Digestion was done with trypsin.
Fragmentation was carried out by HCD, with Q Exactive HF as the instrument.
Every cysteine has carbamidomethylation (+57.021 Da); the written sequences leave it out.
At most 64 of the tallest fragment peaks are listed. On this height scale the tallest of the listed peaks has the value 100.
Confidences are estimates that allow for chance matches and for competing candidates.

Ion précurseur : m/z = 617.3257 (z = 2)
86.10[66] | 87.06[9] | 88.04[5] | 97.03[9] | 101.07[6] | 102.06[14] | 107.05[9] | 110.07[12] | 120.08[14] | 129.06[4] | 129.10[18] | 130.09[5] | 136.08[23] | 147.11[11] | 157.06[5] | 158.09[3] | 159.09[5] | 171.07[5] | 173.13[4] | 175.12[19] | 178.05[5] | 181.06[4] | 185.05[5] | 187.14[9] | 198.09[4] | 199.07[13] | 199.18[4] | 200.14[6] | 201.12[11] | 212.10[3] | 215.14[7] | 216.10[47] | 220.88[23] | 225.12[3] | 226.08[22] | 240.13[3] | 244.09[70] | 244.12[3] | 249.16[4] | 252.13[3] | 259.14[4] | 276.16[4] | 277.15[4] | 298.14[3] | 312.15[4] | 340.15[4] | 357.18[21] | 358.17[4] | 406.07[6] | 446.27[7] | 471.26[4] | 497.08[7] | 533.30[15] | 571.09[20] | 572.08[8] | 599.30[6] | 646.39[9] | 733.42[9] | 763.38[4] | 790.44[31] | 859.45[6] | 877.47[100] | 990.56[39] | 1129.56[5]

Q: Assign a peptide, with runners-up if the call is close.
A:
- NEISGSLSGLTR, confident

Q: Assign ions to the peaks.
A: 86.10 immonium L/I, 87.06 a1, 102.06 immonium E, 158.09 y1-NH3, 173.13 int(IS-CO), 175.12 y1, 187.14 int(LT-CO), 201.12 int(IS), 215.14 int(LT), 216.10 a2, 226.08 b2-H2O, 244.09 b2, 259.14 y2-NH3, 276.16 y2, 340.15 b3-NH3, 357.18 b3, 446.27 y4, 533.30 y5, 646.39 y6, 733.42 y7, 790.44 y8, 877.47 y9, 990.56 y10

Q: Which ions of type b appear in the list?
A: b2 and b3.

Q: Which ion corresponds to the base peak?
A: The ion observed at m/z 877.47 is y9. It represents the last 9 residues (SGSLSGLTR), charge 1+.